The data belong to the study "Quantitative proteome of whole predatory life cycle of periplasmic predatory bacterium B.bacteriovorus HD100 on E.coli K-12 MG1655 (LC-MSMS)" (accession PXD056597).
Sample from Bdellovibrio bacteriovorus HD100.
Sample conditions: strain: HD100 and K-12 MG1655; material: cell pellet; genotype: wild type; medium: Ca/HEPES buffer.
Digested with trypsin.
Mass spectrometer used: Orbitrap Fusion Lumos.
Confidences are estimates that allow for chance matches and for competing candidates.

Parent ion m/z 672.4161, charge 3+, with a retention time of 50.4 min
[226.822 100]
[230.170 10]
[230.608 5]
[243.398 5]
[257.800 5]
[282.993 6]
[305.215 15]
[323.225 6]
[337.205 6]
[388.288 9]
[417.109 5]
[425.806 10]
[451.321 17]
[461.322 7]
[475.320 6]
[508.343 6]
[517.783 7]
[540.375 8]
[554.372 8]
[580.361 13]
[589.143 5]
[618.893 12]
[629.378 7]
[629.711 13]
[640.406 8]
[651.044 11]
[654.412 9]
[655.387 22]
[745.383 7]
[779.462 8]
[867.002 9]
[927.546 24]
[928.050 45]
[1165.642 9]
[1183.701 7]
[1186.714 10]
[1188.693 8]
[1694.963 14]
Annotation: 451.321 y1 | 580.361 y2 | 779.462 y4 | 1165.642 y8 | 425.806 b2^2 | 461.322 b3^2 | 554.372 b5^2 | 618.893 b6^2 | 654.412 b7^2 | 305.215 cleaved tag
Candidates:
1. [TMTpro]-K[TMTpro]IASVEAQEK[TMTpro] - 99%
Modifications: a TMTpro tag on the N-terminus, a TMTpro tag on K1 and a TMTpro tag on K10; Monoisotopic mass: 2014.2244 Da; Matched intensity: 23%; Backbone bonds with an ion: 7 of 9; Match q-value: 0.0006